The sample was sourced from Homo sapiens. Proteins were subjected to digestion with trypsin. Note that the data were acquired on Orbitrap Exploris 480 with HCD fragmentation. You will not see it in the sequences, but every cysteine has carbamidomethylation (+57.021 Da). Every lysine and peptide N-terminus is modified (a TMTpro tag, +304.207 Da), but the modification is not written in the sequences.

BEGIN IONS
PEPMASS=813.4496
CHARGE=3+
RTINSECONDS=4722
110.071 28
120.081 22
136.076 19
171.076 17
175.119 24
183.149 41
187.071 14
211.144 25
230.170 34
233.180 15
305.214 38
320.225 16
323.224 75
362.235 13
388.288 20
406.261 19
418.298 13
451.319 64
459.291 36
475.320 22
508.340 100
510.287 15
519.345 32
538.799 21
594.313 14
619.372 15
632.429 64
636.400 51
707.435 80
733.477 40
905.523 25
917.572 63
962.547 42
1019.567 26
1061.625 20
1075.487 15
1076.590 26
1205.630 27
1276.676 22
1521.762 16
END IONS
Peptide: TLLTGDGGGEATGSPLAQGK
ID confidence: very high
Precursor error: -1.6 ppm; Source protein: Myosin phosphatase Rho-interacting protein (MPRIP, Q6WCQ1); Taxon: Homo sapiens
Assignments: y1 +K 451.319; y2 +G 508.340; y3 +Q 636.400; y4 +A 707.435; y6 +PL 917.572; y6 2+ 459.291; y8 +GS 1061.625; b1 +T 406.261; b2 +L 519.345; b3 +L 632.429; b4 +T 733.477; b6 +GD 905.523; b7 +G 962.547; b8 +G 1019.567; b9 +G 1076.590; b10 +E 1205.630; b11 +A 1276.676; b14 +TGS 1521.762; y3-NH3 619.372; int(PL-CO) 183.149; int(GE) 187.071; int(PL) 211.144; intact tag 305.214